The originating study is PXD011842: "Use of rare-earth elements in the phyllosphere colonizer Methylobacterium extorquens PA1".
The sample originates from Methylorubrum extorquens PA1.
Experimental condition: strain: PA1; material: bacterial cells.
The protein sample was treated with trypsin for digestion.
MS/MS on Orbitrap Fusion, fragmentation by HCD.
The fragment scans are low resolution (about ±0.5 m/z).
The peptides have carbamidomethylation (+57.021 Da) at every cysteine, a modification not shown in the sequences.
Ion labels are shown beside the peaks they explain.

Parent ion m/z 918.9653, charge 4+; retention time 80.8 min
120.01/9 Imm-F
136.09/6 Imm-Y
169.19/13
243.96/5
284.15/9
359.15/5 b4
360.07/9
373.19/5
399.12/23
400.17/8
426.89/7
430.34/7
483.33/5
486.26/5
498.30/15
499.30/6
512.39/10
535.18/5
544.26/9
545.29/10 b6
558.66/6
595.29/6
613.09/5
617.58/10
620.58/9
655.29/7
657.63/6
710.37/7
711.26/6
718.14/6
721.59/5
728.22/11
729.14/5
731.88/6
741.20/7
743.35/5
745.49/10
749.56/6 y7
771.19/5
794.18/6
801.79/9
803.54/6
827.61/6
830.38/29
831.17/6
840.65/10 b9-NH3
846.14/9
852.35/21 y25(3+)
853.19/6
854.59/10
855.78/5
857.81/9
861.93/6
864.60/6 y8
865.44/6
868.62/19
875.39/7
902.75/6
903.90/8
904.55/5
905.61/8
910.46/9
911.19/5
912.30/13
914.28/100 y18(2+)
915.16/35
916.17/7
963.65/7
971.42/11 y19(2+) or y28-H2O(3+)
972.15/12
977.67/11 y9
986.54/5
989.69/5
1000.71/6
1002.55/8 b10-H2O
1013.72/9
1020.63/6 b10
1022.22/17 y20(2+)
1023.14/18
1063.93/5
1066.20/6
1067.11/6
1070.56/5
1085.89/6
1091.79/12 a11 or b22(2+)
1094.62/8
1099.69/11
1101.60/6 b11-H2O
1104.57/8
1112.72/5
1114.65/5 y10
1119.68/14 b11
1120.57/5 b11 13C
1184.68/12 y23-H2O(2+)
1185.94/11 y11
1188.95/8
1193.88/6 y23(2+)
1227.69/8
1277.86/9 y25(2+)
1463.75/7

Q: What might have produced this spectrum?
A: GSITSVQAIYVPADDLTDPAPAASFAHLDATTTLSR - 99%

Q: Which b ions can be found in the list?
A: b4, b6, b10 and b11.

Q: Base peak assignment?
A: The identity of the m/z 914.28 peak is y18(2+): the last 18 residues (PAPAASFAHLDATTTLSR), charge 2+.

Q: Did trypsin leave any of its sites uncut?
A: There are none.